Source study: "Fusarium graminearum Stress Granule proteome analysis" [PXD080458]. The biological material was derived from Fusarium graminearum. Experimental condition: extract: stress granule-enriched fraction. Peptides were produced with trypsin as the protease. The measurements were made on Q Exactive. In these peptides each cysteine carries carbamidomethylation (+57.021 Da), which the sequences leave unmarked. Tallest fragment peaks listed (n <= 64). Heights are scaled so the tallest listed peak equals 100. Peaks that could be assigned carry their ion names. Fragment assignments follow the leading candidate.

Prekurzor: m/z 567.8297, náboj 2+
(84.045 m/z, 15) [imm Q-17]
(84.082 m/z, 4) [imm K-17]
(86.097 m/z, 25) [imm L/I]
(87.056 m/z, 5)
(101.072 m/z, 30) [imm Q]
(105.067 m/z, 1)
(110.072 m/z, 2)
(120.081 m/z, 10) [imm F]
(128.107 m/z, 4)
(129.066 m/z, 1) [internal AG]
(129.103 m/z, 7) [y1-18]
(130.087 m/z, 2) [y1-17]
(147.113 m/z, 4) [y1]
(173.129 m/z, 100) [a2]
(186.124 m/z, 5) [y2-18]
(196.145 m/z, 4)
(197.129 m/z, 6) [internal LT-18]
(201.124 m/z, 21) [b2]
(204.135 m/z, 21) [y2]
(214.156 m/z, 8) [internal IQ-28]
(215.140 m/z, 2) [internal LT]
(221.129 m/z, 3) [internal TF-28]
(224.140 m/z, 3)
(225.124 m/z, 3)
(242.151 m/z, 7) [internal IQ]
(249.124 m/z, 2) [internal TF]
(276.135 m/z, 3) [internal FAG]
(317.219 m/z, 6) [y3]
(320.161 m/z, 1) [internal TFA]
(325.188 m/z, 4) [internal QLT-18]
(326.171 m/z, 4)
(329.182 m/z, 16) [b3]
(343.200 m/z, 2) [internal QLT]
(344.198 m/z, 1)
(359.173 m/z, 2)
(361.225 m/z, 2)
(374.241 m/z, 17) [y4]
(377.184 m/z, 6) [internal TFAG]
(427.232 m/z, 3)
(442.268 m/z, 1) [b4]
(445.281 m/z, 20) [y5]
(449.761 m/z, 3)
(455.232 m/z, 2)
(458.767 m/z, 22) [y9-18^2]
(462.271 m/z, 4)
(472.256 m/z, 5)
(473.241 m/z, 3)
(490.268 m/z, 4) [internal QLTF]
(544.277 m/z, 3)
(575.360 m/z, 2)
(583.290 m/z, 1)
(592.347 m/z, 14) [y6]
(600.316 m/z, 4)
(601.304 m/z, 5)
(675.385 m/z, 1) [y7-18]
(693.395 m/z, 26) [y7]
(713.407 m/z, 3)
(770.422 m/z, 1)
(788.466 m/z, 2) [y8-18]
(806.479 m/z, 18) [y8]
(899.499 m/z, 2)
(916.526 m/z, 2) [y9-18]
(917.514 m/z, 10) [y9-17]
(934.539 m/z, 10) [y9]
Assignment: SIQLTFAGIGK - secure
Formula: C52H87N13O15
Monoisotopic mass: 1133.6445 Da
Mass error: +0.3 ppm
Bond coverage: 9 of 10
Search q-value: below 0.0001
Source protein: ATP synthase subunit gamma (FUG_LOCUS477332, A0A2H3FVI6)
Protein's organism: Gibberella zeae
Residues whose order the peaks leave open: S1-I2